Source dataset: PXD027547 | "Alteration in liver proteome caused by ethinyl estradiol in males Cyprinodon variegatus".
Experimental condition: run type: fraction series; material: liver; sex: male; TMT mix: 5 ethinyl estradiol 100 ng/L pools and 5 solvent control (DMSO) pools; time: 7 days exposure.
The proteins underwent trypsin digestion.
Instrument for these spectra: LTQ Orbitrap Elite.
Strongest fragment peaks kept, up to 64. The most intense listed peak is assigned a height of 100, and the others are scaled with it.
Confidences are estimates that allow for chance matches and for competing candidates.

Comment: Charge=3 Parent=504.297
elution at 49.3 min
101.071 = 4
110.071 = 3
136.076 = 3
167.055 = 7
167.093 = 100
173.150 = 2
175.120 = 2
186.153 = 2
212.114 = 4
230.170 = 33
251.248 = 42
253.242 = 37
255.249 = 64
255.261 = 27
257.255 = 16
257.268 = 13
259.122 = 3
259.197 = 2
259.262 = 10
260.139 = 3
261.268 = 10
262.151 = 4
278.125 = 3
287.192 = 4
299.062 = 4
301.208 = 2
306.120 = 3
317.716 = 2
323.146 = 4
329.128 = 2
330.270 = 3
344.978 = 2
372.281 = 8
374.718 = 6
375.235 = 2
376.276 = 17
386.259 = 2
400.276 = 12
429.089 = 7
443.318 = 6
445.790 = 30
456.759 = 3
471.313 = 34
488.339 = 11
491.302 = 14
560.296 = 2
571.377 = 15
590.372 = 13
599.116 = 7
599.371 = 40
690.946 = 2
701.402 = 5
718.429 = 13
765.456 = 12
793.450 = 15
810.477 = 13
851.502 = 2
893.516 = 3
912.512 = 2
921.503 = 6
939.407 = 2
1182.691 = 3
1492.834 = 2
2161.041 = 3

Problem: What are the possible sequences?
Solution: (tmt)-GIAQH(cam)QVDK(tmt) (prob. 90%)

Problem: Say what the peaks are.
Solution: b4 at 599.37 | b3 at 471.31 | intact tag at 230.17 | y1 at 376.28 | a4 at 571.38 | b5 at 793.45 | y2 at 491.30 | y3 at 590.37 | y4 at 718.43 | a5 at 765.46 | b2 at 400.28 | a2 at 372.28 | b6 at 921.50 | a3 at 443.32 | y4-17 at 701.40 | b1 at 287.19 | immonium Q at 101.07 | y5(2+) at 456.76 | a6 at 893.52 | immonium H at 110.07 | y5 at 912.51 | a1 at 259.20